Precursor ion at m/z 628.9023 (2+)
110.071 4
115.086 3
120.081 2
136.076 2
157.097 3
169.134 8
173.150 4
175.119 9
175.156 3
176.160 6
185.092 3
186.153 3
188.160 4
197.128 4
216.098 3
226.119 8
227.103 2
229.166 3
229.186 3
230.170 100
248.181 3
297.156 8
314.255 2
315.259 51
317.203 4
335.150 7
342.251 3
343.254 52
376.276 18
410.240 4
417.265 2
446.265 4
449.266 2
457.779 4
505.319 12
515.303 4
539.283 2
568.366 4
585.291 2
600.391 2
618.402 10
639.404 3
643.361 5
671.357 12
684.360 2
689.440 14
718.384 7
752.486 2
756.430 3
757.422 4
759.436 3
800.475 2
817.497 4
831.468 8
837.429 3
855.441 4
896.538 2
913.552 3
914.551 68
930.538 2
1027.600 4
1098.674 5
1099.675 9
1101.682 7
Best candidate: [TMT6plex]-IPQALEK[TMT6plex] [0.99]
PTMs: a TMT 6/10/11-plex tag on the N-terminus and a TMT 6/10/11-plex tag on K7; Molecular formula: C52[13C]8H103N11[15N]2O15; Error: -0.4 ppm; Share of listed intensity explained: 68%; From protein: Splicing factor 3b, subunit 2 (Predicted), isoform CRA_a (Sf3b2, A6HZ38); Species: Rattus norvegicus; Order not fixed by the main ion series: none
Fragment annotation: 226.119 [internal PQ], 230.170 [intact tag], 297.156 [internal PQA], 315.259 [a1], 343.254 [b1], 376.276 [y1], 410.240 [internal PQAL], 449.266 [y6-NH3++], 457.779 [y6++], 505.319 [y2], 539.283 [internal PQALE], 568.366 [b3], 600.391 [y3-H2O], 618.402 [y3], 639.404 [b4], 689.440 [y4], 752.486 [b5], 800.475 [y5-NH3], 817.497 [y5], 896.538 [y6-H2O], 914.551 [y6]

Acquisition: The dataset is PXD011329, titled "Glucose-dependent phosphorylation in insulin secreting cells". The material is from Rattus norvegicus. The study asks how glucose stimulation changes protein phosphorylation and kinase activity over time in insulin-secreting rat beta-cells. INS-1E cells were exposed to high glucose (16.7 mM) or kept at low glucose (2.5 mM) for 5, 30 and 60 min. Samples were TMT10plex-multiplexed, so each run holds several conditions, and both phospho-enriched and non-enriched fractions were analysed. The sample: strain: INS-1E; material: cell lysate; medium: Krebs-Ringer bicarbonate HEPES buffer; multiplexed conditions: high glucose 16.7 mM and low glucose 2.5 mM at 5, 30 and 60 min. Digestion was done with trypsin. Measurements were performed with LTQ Orbitrap Elite as the instrument.